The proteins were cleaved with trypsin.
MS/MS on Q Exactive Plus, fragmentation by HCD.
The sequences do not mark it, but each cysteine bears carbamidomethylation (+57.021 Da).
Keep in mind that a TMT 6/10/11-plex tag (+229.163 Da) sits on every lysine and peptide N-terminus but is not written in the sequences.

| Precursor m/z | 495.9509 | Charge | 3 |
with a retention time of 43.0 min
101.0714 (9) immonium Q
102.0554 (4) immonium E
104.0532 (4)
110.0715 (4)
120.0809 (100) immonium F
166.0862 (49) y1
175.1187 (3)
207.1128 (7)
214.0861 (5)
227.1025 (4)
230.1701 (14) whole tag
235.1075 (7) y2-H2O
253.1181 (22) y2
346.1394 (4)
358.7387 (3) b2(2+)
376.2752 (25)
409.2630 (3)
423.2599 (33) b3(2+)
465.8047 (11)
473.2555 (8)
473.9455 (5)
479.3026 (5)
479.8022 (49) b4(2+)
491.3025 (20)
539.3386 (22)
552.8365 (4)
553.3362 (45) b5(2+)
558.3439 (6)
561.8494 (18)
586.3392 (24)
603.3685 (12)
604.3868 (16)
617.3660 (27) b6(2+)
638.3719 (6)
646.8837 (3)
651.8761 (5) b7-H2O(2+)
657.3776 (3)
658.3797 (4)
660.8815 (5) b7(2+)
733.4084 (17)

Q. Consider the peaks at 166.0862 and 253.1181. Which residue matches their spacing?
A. The difference is 87.0319, which corresponds to serine (S), residue mass 87.0320.

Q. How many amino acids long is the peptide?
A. The peptide has 8 residues.

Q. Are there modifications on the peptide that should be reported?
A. Modifications to report: none.

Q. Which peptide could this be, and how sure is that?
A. KEELFQSF
How sure: 99%
Runners-up: nothing close

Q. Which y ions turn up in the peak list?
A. y1 and y2.

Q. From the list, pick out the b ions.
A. b2, b3, b4, b5, b6 and b7.

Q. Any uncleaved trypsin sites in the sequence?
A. 1, after K1.